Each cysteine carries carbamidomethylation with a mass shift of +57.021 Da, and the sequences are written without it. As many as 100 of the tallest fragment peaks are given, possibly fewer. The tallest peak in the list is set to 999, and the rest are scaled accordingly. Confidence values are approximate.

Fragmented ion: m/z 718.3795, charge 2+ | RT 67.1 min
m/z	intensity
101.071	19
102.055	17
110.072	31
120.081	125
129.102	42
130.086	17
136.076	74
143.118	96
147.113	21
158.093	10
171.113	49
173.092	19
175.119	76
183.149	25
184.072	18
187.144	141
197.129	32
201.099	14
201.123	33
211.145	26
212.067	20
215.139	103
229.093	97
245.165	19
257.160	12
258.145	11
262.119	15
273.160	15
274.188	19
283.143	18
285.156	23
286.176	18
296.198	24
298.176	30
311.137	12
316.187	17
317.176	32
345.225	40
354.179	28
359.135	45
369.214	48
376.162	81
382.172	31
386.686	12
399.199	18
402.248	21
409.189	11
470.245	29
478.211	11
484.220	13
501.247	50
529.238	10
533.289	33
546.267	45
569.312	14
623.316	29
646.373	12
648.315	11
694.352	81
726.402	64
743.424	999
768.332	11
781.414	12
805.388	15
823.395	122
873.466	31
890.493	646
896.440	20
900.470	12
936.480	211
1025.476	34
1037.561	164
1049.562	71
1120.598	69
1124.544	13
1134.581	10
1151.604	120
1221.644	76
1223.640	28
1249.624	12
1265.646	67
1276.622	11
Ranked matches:
#1 AVNNFFPLMQVR	very strong
PTMs: none
Molecular formula: C66H102N18O16S
Calculated mass: 1434.7442 Da
Intensity explained: 62%
Backbone bonds with an ion: 10 of 11
What each peak is: 743.424 -> y6 | 890.493 -> y7 | 1037.561 -> y8 | 120.081 -> imm F | 1151.604 -> y9 | 229.093 -> int. NN | 143.118 -> a2 | 376.162 -> int. NNF | 175.119 -> y1 | 1265.646 -> y10 | 726.402 -> y6-NH3 | 171.113 -> b2 | 546.267 -> b5 | 533.289 -> y4 | 873.466 -> y7-NH3 | 382.172 -> b4-NH3 | 470.245 -> int. PLMQ | 211.145 -> int. PL | 183.149 -> int. PL-CO | 285.156 -> b3 | 402.248 -> y3 | 274.188 -> y2 | 101.071 -> imm Q | 399.199 -> b4 | 262.119 -> int. NF | 201.099 -> int. NN-CO | 569.312 -> int. PLMQV | 646.373 -> y5 | 257.160 -> a3 | 409.189 -> int. NFF | 1134.581 -> y9-NH3 | 529.238 -> b5-NH3 | 158.093 -> y1-NH3

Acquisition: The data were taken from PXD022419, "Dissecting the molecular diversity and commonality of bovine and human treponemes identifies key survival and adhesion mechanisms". Conditions of this sample: organism: Treponema phagedenis; material: cell pellet. Protease used: trypsin. Which instrument? Q Exactive.